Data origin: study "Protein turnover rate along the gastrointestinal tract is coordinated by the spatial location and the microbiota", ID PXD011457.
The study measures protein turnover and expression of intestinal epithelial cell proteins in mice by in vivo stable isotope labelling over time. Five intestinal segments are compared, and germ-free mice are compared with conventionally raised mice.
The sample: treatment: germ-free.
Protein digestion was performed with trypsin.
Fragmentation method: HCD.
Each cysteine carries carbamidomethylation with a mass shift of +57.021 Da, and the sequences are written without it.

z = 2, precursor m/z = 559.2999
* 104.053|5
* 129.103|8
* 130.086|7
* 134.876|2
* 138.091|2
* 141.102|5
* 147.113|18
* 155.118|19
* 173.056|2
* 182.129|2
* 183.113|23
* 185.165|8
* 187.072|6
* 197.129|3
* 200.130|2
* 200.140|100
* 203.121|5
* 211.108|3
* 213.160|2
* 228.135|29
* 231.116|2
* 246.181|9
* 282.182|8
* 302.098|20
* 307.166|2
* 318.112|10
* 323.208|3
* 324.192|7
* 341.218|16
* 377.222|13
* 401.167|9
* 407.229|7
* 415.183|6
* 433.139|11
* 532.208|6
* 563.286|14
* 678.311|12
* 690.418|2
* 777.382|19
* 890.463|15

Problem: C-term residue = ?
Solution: K (lysine).

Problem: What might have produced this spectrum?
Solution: NLLVDGEMVK
Assignment confidence: 99%

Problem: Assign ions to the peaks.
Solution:
| m/z | ion |
|---|---|
| 104.053 | imm M |
| 129.103 | y1-18 |
| 130.086 | y1-17 |
| 147.113 | y1 |
| 173.056 | int. DG |
| 185.165 | int. LV-28 |
| 187.072 | int. GE |
| 200.140 | a2 |
| 203.121 | int. MV-28 |
| 211.108 | b2-17 |
| 213.160 | int. LV |
| 228.135 | b2 |
| 231.116 | int. MV |
| 246.181 | y2 |
| 302.098 | int. DGE |
| 318.112 | int. GEM |
| 323.208 | b3-18 |
| 324.192 | b3-17 |
| 341.218 | b3 |
| 377.222 | y3 |
| 401.167 | int. VDGE |
| 433.139 | int. DGEM |
| 563.286 | y5 |
| 678.311 | y6 |
| 777.382 | y7 |
| 890.463 | y8 |

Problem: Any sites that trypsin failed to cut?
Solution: None present.

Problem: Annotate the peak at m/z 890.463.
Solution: For m/z 890.463, the assignment is y8: the last 8 residues (LVDGEMVK), charge 1+.